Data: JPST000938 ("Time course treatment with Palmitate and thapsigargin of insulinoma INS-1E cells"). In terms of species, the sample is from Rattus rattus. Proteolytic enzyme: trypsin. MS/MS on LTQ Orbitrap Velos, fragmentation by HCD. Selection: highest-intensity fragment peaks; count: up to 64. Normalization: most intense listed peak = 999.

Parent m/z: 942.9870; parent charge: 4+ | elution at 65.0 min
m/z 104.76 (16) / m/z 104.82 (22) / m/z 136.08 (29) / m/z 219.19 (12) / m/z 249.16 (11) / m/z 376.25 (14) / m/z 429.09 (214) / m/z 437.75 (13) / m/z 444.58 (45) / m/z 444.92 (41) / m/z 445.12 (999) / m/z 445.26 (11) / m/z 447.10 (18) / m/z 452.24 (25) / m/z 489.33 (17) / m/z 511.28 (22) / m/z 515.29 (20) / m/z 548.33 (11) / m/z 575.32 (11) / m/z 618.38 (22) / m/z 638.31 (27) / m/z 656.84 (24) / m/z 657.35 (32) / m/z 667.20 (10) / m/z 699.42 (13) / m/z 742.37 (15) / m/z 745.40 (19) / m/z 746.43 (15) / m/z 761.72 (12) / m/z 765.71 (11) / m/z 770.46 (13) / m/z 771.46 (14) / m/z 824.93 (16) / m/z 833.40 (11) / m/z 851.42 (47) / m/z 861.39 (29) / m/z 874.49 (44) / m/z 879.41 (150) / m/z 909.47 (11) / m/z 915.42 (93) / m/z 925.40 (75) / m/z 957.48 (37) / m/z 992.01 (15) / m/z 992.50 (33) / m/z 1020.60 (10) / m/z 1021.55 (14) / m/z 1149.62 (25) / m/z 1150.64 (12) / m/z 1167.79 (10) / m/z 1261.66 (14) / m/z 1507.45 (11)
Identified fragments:
- 515.29: y5
- 699.42: y7 +AL
- 770.46: y8 +A
- 1020.60: y10 +HL
- 575.32: y11 2+ +E
- 824.93: y15 2+
- 376.25: b1 +[+304.2054]-A
- 489.33: b2 +L
- 618.38: b3 +E
- 746.43: b4 +Q
- 874.49: b5 +Q
- 1021.55: b6 +F
- 1149.62: b7 +Q
- 1261.66: y12-NH3
- 992.01: y19-H2O 2+
- 992.50: y19-NH3 2+
- 136.08: Y immonium
Top candidate: [+304.2054]-ALEQQFQYILDDPSPAC[+57.0215]PLEEHLAALTAAPR
Conf.: 90%
Alternative assignments: none found
Chemical formula: C161[13C]7H262N43[15N]O52S | Calculated monoisotopic mass: 3767.9136 Da | Error: +1.4 ppm | Explained intensity: 13% | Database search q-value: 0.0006 | Precursor neutral mass: 3767.919 Da